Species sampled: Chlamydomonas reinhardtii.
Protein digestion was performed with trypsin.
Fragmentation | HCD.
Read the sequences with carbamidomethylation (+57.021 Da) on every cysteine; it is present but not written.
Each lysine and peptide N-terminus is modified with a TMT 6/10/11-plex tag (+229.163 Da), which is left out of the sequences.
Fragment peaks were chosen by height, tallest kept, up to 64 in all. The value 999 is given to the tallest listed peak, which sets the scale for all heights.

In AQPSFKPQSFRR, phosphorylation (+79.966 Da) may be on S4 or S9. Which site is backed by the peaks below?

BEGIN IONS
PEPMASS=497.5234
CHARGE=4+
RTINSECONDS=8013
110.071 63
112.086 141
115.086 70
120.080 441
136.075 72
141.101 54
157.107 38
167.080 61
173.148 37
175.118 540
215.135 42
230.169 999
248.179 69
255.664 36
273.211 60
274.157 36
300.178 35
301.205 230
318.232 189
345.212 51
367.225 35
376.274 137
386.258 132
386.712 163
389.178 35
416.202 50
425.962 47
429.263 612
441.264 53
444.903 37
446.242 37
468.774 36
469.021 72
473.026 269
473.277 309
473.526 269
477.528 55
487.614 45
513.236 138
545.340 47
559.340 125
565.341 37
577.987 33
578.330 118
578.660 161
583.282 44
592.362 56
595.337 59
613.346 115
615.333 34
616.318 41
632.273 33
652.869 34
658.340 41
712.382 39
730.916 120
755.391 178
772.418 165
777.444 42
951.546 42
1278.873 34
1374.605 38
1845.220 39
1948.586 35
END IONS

The position is S9, as in AQPSFKPQS[Phospho]FRR. b6 2+ at 559.340 and b4 at 613.346: consistent with S9, not with S4.

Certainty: confident, 99%
Explained peaks:
* 112.09 = immonium R-NH3
* 120.08 = immonium F
* 157.11 = y1-H2O
* 175.12 = y1
* 230.17 = whole tag
* 273.21 = a1
* 274.16 = y4-H3PO4 2+
* 301.21 = b1
* 386.71 = y6-H3PO4 2+
* 429.26 = b2
* 473.03 = parent-H3PO4 4+
* 473.28 = parent-H3PO4 4+ isotope
* 473.53 = parent-H3PO4 4+ 2nd isotope
* 559.34 = b6 2+
* 565.34 = y7-H3PO4 2+
* 592.36 = SFK internal
* 595.34 = b4-H2O
* 613.35 = b4
* 730.92 = y10-H3PO4 2+
* 755.39 = b9 2+
* 772.42 = y6-H3PO4